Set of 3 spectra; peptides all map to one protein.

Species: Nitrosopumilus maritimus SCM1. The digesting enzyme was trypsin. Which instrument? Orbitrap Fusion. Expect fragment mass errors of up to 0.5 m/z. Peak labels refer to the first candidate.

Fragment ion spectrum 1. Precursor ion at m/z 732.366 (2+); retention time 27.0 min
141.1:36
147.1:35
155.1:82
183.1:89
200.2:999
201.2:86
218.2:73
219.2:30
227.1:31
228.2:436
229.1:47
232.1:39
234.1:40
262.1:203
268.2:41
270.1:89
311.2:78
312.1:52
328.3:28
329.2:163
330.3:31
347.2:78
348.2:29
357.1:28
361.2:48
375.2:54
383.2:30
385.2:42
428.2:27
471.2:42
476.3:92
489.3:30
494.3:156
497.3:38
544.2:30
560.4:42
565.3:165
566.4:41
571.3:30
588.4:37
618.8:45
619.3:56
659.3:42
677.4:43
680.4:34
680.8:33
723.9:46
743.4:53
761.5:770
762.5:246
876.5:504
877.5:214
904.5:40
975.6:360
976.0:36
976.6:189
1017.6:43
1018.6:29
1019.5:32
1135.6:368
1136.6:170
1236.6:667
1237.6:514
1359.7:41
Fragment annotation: 147.1 y1+ +K, 218.2 y2+ +A, 347.2 y3+ +E, 494.3 y4+ +F, 565.3 y5+ +A, 761.5 y7+ +PV, 876.5 y8+ +D, 975.6 y9+ +V, 1135.6 y10+ +C[Carbamidomethyl], 1236.6 y11+ +T, 618.8 y11++, 228.2 b2+ +NI, 329.2 b3+ +T, 489.3 b4+ +C[Carbamidomethyl], 588.4 b5+ +V, 476.3 y4-H2O+, 743.4 y7-H2O+, 311.2 b3-H2O+, 471.2 b4-H2O+, 571.3 b5-NH3+, 200.2 a2+, 560.4 a5+, 566.4 y5+ isotope, 762.5 y7+ isotope, 877.5 y8+ isotope, 1136.6 y10+ isotope, 1237.6 y11+ isotope
Putative peptide: NITC[Carbamidomethyl]VDPVAFEAK (confidence 99%)

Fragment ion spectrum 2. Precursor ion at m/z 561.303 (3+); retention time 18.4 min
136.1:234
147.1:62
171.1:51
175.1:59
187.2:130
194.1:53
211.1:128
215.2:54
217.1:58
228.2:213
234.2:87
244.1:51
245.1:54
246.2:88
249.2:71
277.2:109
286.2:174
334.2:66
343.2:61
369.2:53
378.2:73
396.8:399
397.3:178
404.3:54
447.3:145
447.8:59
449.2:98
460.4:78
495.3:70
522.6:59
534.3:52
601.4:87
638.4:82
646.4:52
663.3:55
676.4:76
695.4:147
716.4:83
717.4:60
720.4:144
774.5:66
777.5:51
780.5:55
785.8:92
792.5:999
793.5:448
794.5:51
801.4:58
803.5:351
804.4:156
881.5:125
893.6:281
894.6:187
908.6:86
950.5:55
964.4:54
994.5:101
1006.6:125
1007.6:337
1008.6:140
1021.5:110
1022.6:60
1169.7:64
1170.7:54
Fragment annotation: 147.1 y1+ +K, 234.2 y2+ +S, 404.3 y4+ +AV, 638.4 y6+ +PH, 695.4 y7+ +G, 792.5 y8+ +P, 396.8 y8++, 893.6 y9+ +T, 447.3 y9++, 1006.6 y10+ +L, 1169.7 y11+ +Y, 228.2 b2+ +VQ, 343.2 b3+ +D, 676.4 b6+ +GLY, 217.1 y2-NH3+, 774.5 y8-H2O+, 211.1 b2-NH3+, 136.1 Imm-Y, 793.5 y8+ isotope, 894.6 y9+ isotope, 1170.7 y11+ isotope
Putative peptide: VQDGLYLTPGPHAVSK (confidence 99%)

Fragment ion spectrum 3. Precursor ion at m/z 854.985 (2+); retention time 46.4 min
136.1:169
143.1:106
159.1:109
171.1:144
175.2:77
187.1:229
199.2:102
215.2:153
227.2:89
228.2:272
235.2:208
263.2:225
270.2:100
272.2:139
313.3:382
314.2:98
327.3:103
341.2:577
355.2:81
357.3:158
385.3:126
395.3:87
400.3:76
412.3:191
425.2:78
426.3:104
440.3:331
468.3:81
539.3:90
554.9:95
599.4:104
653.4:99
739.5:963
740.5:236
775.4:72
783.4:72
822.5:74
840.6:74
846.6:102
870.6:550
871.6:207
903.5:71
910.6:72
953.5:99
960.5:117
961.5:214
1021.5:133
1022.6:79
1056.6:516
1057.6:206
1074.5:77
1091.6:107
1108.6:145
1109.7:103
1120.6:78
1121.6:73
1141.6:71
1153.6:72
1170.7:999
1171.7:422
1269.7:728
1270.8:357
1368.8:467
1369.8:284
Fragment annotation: 175.2 y1+ +R, 272.2 y2+ +P, 385.3 y3+ +L, 739.5 y7+, 870.6 y8+ +M, 1056.6 y9+ +W, 1170.7 y10+ +N, 1269.7 y11+ +V, 1368.8 y12+ +V, 171.1 b2+ +VA, 228.2 b3+ +G, 341.2 b4+ +I, 440.3 b5+ +V, 539.3 b6+ +V, 653.4 b7+ +N, 1153.6 y10-NH3+, 822.5 b8-NH3+, 953.5 b9-NH3+, 143.1 a2+, 313.3 a4+, 412.3 a5+, 159.1 Imm-W, 740.5 y7+ isotope, 871.6 y8+ isotope, 1057.6 y9+ isotope, 1171.7 y10+ isotope, 1270.8 y11+ isotope, 1369.8 y12+ isotope
Putative peptide: VAGIVVNWMPVSALPR (confidence 99%)

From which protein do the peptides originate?
Thiamine thiazole synthase (thi4, A9A485).

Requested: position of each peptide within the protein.
VQDGLYLTPGPHAVSK (108-123), VAGIVVNWMPVSALPR (151-166), NITCVDPVAFEAK (167-179).

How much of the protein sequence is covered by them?
45 of 272 residues, which is 17%.